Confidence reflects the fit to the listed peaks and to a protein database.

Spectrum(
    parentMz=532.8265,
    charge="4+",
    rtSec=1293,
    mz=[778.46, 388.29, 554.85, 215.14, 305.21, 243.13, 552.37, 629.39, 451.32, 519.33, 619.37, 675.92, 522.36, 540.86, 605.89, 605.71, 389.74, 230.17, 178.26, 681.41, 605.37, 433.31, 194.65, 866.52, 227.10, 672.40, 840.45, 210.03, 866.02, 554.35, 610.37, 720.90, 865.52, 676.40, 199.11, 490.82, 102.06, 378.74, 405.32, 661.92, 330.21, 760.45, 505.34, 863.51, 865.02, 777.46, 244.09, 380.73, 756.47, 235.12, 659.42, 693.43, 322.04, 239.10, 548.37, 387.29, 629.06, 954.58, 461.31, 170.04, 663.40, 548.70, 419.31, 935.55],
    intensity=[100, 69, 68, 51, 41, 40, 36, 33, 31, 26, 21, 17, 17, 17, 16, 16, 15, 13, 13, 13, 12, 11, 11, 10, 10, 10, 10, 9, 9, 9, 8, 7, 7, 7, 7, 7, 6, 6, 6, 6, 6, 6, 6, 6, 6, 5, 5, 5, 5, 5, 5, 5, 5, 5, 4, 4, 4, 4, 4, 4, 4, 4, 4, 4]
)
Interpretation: LEAGDK[+304.2071]K[+304.2071]PETK[+304.2071] (high, 99%)
Modified residues: a TMTpro tag on K6, a TMTpro tag on K7 and a TMTpro tag on K11
Calculated monoisotopic mass: 2127.2721 Da
Share of listed intensity explained: 51%
Bonds covered: 8 of 10
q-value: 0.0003
Precursor neutral mass: 2127.277 Da
Residues the ladder does not order: G4-K6
Assigned peaks:
102.06,imm. E
199.11,int(PE-28)
215.14,a2
227.10,int(PE)
243.13,b2
244.09,int(AGD)
305.21,tag ion
380.73,y4-18^2+
389.74,y4^2+
433.31,y1-18
451.32,y1
552.37,y2
605.71,y8^3+
605.89,y5^2+
629.39,y9^3+
663.40,y3-18
672.40,y10^3+
675.92,b7^2+
676.40,int(AGDK[+304.2071])
681.41,y3
760.45,y4-18
778.46,y4

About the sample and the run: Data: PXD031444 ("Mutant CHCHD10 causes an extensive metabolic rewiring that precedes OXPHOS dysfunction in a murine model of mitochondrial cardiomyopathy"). The sample under study is from Mus musculus. Conditions of this sample: material: heart. The proteins were cleaved with trypsin. MS2 spectra: HCD, acquired on Orbitrap Fusion Lumos.